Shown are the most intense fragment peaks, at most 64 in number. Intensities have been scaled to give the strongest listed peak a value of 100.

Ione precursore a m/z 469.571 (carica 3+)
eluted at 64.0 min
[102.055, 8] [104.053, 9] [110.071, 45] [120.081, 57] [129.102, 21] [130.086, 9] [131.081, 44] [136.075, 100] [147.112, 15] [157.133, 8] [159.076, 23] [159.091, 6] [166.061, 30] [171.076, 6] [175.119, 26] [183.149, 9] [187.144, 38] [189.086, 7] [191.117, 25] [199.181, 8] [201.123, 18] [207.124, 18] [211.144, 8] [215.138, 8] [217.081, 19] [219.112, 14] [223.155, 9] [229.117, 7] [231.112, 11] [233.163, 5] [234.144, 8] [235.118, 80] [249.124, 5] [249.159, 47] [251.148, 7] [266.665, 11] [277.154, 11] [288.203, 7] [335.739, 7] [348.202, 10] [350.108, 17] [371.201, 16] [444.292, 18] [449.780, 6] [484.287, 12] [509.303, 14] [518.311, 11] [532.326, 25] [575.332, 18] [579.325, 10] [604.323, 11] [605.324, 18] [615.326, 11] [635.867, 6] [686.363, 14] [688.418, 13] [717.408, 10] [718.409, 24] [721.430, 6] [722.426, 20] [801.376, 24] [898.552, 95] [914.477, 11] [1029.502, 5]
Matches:
* YLTDIDAMLHSK - 99%
Mods: none | Calculated mass: 1405.6912 Da | Intensity explained: 27% | Residues the ladder does not order: Y1-L2, I5-D6
Peak labels:
  104.053 immonium M
  110.071 immonium H
  129.102 y(1)-18
  130.086 y(1)-17
  136.075 immonium Y
  147.112 y(1)
  234.144 y(2)
  249.159 a(2)
  277.154 b(2)
  371.201 y(3)
  484.287 y(4)
  615.326 y(5)
  686.363 y(6)
  914.477 y(8)
  1029.502 y(9)

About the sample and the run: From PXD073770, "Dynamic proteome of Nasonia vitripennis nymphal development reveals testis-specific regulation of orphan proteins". Sample organism: Nasonia vitripennis. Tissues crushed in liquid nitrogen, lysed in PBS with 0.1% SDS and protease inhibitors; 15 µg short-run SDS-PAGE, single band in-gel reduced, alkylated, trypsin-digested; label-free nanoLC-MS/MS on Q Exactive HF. Digestion enzyme: trypsin. Acquired on Q Exactive HF.